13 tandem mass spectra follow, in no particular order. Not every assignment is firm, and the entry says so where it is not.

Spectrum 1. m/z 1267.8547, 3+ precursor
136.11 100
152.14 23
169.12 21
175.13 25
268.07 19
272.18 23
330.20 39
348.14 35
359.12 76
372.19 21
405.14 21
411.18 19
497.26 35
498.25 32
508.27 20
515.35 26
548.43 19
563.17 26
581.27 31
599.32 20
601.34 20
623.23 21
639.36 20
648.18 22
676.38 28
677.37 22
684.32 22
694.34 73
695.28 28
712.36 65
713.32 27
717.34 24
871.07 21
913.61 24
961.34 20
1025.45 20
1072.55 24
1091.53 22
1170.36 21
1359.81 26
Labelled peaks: nothing assigned
Suggested sequence: unassigned

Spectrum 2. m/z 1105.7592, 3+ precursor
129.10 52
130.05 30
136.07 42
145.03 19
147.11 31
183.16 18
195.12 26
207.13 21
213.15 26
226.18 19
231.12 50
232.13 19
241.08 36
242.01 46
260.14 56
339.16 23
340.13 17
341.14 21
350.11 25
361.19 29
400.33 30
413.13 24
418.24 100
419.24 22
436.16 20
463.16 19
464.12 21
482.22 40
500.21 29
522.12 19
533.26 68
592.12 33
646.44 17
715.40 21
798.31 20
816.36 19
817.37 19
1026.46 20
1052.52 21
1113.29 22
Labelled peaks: nothing assigned
Suggested sequence: unassigned

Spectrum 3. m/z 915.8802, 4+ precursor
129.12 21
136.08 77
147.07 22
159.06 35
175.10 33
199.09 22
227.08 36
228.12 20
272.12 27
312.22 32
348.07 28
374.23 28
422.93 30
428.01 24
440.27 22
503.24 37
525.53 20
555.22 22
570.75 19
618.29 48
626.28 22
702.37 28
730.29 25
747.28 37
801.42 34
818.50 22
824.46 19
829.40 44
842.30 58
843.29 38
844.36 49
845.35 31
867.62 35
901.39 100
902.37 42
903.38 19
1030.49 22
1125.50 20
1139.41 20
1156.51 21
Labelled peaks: nothing assigned
Suggested sequence: no peptide assigned

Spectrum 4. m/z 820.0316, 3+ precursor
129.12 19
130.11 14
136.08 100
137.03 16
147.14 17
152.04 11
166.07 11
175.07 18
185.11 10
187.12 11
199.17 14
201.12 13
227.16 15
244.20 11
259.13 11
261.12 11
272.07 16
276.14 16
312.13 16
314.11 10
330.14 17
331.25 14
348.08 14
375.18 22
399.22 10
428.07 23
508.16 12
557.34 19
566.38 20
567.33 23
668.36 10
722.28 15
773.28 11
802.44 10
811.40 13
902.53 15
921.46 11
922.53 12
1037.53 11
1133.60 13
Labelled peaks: nothing assigned
Suggested sequence: no reliable match

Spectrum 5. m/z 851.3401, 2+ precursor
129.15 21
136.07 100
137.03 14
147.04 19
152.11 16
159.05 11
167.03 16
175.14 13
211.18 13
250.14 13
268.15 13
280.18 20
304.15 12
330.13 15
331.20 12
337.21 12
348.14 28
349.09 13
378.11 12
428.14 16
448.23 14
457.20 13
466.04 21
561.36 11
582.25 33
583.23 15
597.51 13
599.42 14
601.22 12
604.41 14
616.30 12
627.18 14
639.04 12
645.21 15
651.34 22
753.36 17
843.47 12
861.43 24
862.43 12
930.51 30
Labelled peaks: 582.25 y5, 348.14 y3, 861.43 y8-H3PO4, 651.34 y6-H3PO4, 129.15 y1-H2O, 280.18 b3-H3PO4, 147.04 y1, 583.23 y5 13C, 645.21 b6-H3PO4, 330.13 y3-H2O, 457.20 b4-H2O, 211.18 b2, 378.11 b3
Suggested sequence: LPS(+79.97)PTS(+79.97)PLS(+79.97)PHSNK
Confidence in the match: 0.85
Other contenders: LPS(+79.97)PT(+79.97)SPLS(+79.97)PHSNK, 0.10
Chemical formula: C64H107N18O30P3 | Mass error: +2.5 ppm | From protein: Protein piccolo (Pclo, Q9QYX7) | Location: 2487-2500

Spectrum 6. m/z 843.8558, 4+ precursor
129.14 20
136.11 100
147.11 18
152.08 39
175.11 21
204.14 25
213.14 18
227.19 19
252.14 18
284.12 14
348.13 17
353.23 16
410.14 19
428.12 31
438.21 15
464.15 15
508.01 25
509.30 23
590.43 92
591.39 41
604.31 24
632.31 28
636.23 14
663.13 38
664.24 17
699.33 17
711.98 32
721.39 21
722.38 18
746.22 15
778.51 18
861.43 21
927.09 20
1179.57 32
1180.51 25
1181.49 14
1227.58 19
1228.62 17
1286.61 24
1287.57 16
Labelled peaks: nothing assigned
Suggested sequence: unidentified

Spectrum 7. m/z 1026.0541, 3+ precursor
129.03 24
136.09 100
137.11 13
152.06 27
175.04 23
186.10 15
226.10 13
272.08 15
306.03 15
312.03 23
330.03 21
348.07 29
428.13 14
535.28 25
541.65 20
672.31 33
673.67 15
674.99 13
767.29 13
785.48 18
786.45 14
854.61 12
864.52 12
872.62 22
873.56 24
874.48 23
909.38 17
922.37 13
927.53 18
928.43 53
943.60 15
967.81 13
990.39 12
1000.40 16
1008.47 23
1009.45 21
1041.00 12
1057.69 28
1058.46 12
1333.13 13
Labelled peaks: nothing assigned
Suggested sequence: no peptide assigned

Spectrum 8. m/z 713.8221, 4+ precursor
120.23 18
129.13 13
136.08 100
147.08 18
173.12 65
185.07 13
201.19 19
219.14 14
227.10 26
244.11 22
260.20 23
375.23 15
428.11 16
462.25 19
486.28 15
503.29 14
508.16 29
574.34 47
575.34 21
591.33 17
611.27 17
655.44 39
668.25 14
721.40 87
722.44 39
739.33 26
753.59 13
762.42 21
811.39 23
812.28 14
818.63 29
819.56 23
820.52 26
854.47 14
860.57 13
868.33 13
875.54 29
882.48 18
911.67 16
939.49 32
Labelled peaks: 721.40 y6, 173.12 a2, 574.34 y5, 655.44 b6, 722.44 y6 13C, 818.63 b14-H3PO4++, 820.52 y7, 260.20 y2, 811.39 b7, 575.34 y5 13C, 201.19 b2, 147.08 y1, 120.23 imm F, 911.67 b16-H3PO4++, 486.28 y4-NH3, 375.23 y3, 503.29 y4, 812.28 b7 13C, 129.13 y1-H2O
Suggested sequence: SLPELDRDKS(+79.97)DS(+79.97)ETEGLVFAQDLK
Confidence in the match: 0.30
Other contenders: SLPELDRDKS(+79.97)DSET(+79.97)EGLVFAQDLK, 0.25; SLPELDRDKSDS(+79.97)ET(+79.97)EGLVFAQDLK, 0.20; S(+79.97)LPELDRDKSDSET(+79.97)EGLVFAQDLK, 0.05; something unlisted, 0.20
From protein: Band 4.1-like protein 1 (Epb41l1, Q9Z2H5) | Location: 639-662

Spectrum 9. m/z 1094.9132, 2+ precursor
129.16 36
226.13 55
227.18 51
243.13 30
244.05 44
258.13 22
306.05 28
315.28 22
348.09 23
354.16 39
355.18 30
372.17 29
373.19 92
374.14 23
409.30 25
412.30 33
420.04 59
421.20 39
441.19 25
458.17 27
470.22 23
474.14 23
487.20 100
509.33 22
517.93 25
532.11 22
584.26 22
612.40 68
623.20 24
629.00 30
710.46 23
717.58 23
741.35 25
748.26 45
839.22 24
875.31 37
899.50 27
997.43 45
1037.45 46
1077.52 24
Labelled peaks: nothing assigned
Suggested sequence: no peptide assigned

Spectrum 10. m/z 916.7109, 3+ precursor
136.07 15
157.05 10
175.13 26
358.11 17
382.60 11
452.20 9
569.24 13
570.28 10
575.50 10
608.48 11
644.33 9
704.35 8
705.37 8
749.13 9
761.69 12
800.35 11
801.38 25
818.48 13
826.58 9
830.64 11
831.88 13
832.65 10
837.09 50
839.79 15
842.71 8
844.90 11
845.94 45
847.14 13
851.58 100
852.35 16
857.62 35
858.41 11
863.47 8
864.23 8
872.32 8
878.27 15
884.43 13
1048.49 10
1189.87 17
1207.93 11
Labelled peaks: nothing assigned
Suggested sequence: unidentified

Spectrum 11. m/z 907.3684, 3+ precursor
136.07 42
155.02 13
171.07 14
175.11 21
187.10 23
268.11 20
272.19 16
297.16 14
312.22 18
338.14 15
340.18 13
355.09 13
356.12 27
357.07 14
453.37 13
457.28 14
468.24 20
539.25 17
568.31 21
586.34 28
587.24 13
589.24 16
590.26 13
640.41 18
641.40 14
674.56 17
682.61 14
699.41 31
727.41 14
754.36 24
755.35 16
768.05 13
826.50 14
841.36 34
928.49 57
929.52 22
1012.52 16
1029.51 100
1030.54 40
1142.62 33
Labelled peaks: 1029.51 y9, 928.49 y8, 136.07 imm Y, 1030.54 y9 13C, 841.36 y7, 1142.62 y10, 699.41 b6, 586.34 b5, 356.12 b3, 754.36 y6, 929.52 y8 13C, 175.11 y1, 568.31 b5-H2O, 468.24 b8-H3PO4++, 640.41 y5, 539.25 y4, 1012.52 y9-NH3, 338.14 b3-H2O, 457.28 b4, 727.41 y13-H2O++, 682.61 b11++, 587.24 b5 13C
Suggested sequence: AFHTEIS(+79.97)S(+79.97)SENNTLTSSNTYNSR
Confidence in the match: 0.25
Other contenders: AFHTEISS(+79.97)S(+79.97)ENNTLTSSNTYNSR, 0.20; AFHTEIS(+79.97)SS(+79.97)ENNTLTSSNTYNSR, 0.20; AFHTEISS(+79.97)SENNT(+79.97)LTSSNTYNSR, 0.10; something unlisted, 0.25

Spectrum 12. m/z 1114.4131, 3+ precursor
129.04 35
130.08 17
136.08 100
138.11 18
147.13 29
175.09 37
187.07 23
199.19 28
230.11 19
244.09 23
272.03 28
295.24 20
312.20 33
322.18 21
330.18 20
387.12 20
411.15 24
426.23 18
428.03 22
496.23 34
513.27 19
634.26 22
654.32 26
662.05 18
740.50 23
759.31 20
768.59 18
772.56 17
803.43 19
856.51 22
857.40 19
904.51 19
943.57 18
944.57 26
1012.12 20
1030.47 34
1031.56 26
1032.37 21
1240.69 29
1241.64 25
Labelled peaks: nothing assigned
Suggested sequence: none found

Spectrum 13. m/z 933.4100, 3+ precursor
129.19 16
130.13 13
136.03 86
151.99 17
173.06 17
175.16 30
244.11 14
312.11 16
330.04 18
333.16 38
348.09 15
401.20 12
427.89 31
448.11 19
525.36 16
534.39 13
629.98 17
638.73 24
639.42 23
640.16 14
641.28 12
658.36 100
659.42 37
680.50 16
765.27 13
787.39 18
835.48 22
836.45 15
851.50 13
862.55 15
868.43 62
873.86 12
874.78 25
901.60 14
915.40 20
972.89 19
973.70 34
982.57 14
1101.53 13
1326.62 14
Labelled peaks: nothing assigned
Suggested sequence: no peptide assigned

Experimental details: Source organism: Mus musculus. MS used: Orbitrap Fusion Lumos. Fragment m/z values are accurate only to about 0.5.